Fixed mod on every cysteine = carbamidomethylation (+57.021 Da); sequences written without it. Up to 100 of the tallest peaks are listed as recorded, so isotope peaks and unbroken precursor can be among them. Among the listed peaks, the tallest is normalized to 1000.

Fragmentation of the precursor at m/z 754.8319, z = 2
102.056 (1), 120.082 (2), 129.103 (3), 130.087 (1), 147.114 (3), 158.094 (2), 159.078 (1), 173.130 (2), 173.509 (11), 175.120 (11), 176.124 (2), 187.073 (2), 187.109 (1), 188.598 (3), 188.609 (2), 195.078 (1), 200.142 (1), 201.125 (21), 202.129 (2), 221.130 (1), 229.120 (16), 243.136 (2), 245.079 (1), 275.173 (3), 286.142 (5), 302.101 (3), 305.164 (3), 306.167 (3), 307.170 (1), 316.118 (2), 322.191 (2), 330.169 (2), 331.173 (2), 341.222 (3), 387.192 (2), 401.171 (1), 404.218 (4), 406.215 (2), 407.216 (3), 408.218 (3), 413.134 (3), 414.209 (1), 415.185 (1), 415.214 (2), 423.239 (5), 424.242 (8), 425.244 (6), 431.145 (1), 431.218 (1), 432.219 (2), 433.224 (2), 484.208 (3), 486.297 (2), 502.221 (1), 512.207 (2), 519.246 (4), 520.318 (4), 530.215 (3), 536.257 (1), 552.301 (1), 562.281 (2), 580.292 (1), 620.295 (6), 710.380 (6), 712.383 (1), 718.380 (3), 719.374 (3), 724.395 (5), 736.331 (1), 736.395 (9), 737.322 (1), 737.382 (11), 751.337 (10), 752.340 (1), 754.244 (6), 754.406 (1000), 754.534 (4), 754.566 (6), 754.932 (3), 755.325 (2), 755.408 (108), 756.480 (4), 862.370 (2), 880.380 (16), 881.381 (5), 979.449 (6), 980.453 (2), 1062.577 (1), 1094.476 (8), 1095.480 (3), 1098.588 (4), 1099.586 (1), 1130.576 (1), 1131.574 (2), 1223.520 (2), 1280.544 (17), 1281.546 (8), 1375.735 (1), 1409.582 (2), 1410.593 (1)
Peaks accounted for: [(147.114, "y1 +K"), (275.173, "y3 +GA"), (404.218, "y4 +E"), (519.246, "y5 +D"), (620.295, "y6 +T"), (751.337, "y7 +M"), (880.380, "y8 +E"), (979.449, "y9 +V"), (1094.476, "y10 +D"), (1223.520, "y11 +E"), (1280.544, "y12 +G"), (1409.582, "y13 +E"), (229.120, "b2 +VE"), (286.142, "b3 +G"), (415.185, "b4 +E"), (530.215, "b5 +D"), (129.103, "y1-H2O"), (130.087, "y1-NH3"), (200.142, "y2-H2O"), (387.192, "y4-NH3"), (502.221, "y5-NH3"), (862.370, "y8-H2O"), (512.207, "b5-H2O"), (201.125, "a2"), (159.078, "EG-CO internal"), (187.073, "EG internal"), (245.079, "ED internal"), (302.101, "GED internal"), (316.118, "EGE internal"), (401.171, "GEDV internal"), (431.145, "EGED internal"), (102.056, "imm(E)"), (202.129, "a2 iso1"), (752.340, "y7 iso1"), (881.381, "y8 iso1"), (980.453, "y9 iso1"), (1095.480, "y10 iso1"), (1281.546, "y12 iso1"), (1410.593, "y13 iso1")]
Putative peptide: VEGEDVEMTDEGAK, probability 99%
PTMs: none; Molecular formula: C60H97N15O28S; Calculated monoisotopic mass: 1507.6348 Da; Error: +9.6 ppm; Explained intensity: 12%; Protein: Cell division control protein 48 (CDC48, P25694); Protein positions: 727-740; Organism: Saccharomyces cerevisiae; Measured neutral mass: 1507.649 Da; Stretches of unproven order: G12-A13

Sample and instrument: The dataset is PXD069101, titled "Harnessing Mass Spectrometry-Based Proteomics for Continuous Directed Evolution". organism=Saccharomyces cerevisiae. Freeze-dried yeast cells lysed in SDS buffer with heat and sonication, SP3 trypsin digestion; nanoflow C18 reversed-phase LC (26 min gradient) on Orbitrap Fusion, DDA, label-free (MaxQuant LFQ). Conditions of this sample: method: nano C18 LC, Orbitrap Fusion DDA, label-free. The enzyme used for digestion was trypsin. The peptide ions were fragmented by HCD.